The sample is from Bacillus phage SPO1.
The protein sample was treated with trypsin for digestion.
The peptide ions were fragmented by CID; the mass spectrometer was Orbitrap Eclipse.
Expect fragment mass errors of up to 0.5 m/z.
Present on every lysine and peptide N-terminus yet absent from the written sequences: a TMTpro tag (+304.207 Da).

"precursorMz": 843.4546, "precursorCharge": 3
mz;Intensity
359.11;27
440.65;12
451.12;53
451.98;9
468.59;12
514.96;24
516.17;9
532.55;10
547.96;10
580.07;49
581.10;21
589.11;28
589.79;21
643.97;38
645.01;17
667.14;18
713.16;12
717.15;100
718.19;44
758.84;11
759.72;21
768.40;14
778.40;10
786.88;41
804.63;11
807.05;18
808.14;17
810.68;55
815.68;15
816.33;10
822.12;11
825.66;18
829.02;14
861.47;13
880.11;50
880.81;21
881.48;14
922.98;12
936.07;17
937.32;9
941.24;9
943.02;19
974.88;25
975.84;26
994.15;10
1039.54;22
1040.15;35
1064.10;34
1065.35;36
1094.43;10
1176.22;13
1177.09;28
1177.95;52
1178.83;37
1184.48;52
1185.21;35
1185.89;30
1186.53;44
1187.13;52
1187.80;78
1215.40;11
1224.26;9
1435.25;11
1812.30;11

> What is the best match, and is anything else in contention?
PIEYEQLQETLYHEK
How sure: near certain, 99%

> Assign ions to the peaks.
m/z 717.15: y3
m/z 451.12: y1
m/z 880.11: y4
m/z 580.07: y2
m/z 718.19: y3 M+1
m/z 643.97: b3
m/z 1064.10: y14(2+) or b6
m/z 589.11: b7(2+)
m/z 359.11: y3(2+)
m/z 974.88: b13(2+)
m/z 514.96: b2
m/z 1039.54: b14(2+)
m/z 581.10: y2 M+1
m/z 943.02: y12(2+)
m/z 807.05: b4
m/z 667.14: y8-H2O(2+)
m/z 936.07: b5
m/z 645.01: b3 M+1
m/z 815.68: b11-H2O(2+)
m/z 768.40: b10(2+)
m/z 861.47: y11(2+)
m/z 468.59: b5(2+)
m/z 440.65: y4(2+)
m/z 1094.43: y6
m/z 532.55: b6(2+)
m/z 451.98: y1 M+1

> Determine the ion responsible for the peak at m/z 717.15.
m/z 717.15 corresponds to y3, i.e. the last 3 residues (HEK), charge 1+.

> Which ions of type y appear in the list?
y1, y2, y3, y4, y6, y11 and y12.